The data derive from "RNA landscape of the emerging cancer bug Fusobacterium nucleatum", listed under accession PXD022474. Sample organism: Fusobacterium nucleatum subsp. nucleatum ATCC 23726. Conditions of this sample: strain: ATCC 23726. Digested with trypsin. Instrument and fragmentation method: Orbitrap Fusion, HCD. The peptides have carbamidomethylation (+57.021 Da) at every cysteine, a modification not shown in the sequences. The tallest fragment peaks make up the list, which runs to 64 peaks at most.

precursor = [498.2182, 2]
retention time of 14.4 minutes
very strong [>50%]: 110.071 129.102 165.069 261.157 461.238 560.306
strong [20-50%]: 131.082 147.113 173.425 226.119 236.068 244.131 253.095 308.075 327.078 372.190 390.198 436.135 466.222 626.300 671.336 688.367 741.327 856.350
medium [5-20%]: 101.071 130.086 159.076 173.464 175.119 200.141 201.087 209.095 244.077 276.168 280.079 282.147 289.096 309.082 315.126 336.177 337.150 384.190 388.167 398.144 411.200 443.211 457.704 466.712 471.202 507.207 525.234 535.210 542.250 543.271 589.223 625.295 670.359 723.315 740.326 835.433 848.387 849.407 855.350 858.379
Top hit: M[+15.9949]CQVAENK
Confidence: 0.99
PTMs: oxidation on M1
Calculated monoisotopic mass: 994.4212 Da
Bond coverage: 7 of 7
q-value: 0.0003
From protein: Galactokinase (galK, Q8RHD0)
Location: 157-164
Protein's organism: Fusobacterium nucleatum
Precursor neutral mass: 994.422 Da
What each peak is: 101.071 imm Q, 129.102 y1-H2O, 130.086 y1-NH3, 147.113 y1, 201.087 AE internal, 244.077 b2-CH4SO, 244.131 y2-NH3, 261.157 y2, 280.079 a2, 289.096 CQ internal, 308.075 b2, 336.177 y6-NH3++, 372.190 y3-H2O, 388.167 CQV internal, 390.198 y3, 436.135 b3, 461.238 y4, 466.222 prec-CH4SO++, 471.202 b4-CH4SO, 507.207 a4, 535.210 b4, 560.306 y5, 670.359 y6-H2O, 671.336 y6-NH3, 688.367 y6, 848.387 y7